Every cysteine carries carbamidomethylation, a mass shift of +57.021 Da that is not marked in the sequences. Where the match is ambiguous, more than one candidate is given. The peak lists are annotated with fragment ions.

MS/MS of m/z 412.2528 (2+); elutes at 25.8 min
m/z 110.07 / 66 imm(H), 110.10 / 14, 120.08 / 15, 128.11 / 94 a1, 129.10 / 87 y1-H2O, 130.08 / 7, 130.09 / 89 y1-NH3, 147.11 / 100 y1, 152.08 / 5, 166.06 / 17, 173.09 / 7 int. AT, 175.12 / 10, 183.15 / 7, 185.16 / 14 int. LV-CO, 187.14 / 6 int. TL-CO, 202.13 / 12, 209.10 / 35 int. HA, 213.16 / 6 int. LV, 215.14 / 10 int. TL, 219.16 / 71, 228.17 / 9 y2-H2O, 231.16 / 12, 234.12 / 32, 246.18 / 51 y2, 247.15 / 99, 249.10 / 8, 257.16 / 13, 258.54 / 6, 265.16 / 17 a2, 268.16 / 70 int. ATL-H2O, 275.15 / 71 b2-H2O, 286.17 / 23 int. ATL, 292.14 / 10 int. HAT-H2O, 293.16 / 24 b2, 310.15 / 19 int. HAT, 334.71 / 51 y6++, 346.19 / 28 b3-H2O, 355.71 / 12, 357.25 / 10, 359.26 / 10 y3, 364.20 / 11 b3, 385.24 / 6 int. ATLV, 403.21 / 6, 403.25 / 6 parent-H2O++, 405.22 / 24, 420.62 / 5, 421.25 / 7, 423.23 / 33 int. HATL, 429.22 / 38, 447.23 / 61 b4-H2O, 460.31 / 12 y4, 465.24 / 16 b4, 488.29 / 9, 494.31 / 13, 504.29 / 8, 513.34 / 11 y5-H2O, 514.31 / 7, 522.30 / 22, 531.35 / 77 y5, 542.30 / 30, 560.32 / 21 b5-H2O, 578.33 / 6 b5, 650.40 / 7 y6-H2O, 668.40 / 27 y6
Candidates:
  [+42.0106]-LHATLVK (high)
Modified residues: acetylation on the N-terminus; Formula: C38H66N10O10; Theoretical neutral mass: 822.4963 Da; Precursor error: -6.4 ppm; Explained intensity: 70%; Backbone bonds with an ion: 6 of 6; Source protein: Fumarate hydratase class II (fumC, A5FAJ1); Organism: Flavobacterium johnsoniae; Residues whose order the peaks leave open: none

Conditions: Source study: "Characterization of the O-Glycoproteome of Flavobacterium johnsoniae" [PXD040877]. The sample derives from Flavobacterium johnsoniae UW101. The sample: strain: UW101; material: soluble fraction; extract: SDS-PAGE gel bands, trypsin digest. Proteins were cut into peptides with trypsin. Spectra were acquired on Orbitrap Fusion Lumos.